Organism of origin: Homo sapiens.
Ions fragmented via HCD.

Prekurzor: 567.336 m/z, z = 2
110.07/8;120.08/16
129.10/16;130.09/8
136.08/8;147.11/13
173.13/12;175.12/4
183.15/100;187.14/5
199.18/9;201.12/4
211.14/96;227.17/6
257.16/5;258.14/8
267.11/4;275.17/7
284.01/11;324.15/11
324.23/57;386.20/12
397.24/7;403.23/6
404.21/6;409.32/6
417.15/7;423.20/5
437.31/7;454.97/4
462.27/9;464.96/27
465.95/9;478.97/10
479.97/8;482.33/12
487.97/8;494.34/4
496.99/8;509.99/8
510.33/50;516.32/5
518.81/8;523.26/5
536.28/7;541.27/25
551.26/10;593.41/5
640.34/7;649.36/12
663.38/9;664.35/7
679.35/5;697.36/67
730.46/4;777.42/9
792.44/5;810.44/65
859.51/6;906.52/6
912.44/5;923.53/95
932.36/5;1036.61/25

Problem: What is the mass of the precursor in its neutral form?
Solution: Applying (m/z − 1.00728) × 2 yields 1132.657 Da.

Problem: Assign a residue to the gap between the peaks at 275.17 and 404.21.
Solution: The distance between the peaks is 129.04, which fits the residue mass of glutamate (E), 129.04.

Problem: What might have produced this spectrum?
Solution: PLLLGVHEQK
Assignment confidence: 99%

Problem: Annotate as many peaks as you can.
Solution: {"183.15": "a2", "211.14": "b2", "923.53": "y8", "697.36": "y6", "810.44": "y7", "324.23": "b3", "1036.61": "y9", "541.27": "y4", "129.10": "y1-H2O", "147.11": "y1", "386.20": "y3-H2O", "199.18": "internal LL-CO", "462.27": "y8²⁺", "110.07": "immonium H", "518.81": "y9²⁺", "258.14": "y2-NH3", "130.09": "y1-NH3", "640.34": "y5", "275.17": "y2", "437.31": "b4", "404.21": "y3", "859.51": "b8", "409.32": "a4", "227.17": "internal LL", "523.26": "y4-H2O", "423.20": "internal GVHE", "792.44": "y7-H2O", "257.16": "y2-H2O", "679.35": "y6-H2O", "267.11": "internal HE", "730.46": "b7", "494.34": "b5"}

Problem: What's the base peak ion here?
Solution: The identity of the m/z 183.15 peak is a2: the first 2 residues (PL), charge 1+, minus CO.